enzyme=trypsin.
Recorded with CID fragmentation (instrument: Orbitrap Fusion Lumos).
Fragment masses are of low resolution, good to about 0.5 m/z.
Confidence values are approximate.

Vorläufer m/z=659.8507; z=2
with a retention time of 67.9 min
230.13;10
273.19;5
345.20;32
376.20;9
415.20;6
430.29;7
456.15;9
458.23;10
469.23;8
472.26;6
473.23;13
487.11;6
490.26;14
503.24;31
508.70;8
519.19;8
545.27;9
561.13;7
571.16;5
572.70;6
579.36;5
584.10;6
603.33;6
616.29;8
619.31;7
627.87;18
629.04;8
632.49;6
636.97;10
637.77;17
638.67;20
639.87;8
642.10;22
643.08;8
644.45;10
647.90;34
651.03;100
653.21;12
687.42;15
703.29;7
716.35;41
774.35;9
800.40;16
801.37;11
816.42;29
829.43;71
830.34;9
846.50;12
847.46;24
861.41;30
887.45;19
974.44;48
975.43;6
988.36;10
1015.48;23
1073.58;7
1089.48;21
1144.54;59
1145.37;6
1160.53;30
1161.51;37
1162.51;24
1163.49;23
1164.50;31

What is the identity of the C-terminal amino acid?
R = arginine.

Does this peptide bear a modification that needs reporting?
Yes (a TMT 6/10/11-plex tag on the N-terminus).

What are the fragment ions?
* 490.26 = y3 +WER
* 603.33 = y4 +L
* 774.35 = y6 +GN
* 861.41 = y7 +S
* 974.44 = y8 +L
* 345.20 = b1 +[TMT6plex]-D
* 458.23 = b2 +L
* 545.27 = b3 +S
* 716.35 = b5 +GN
* 829.43 = b6 +L
* 1015.48 = b7 +W
* 1144.54 = b8 +E
* 472.26 = y3-18
* 473.23 = y3-17
* 430.29 = a2
* 651.03 = precursor-18(2+)
* 830.34 = b6 iso1
* 975.43 = y8 iso1
* 1145.37 = b8 iso1

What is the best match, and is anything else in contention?
[TMT6plex]-DLSGNLWER
Chance of being right: 0.99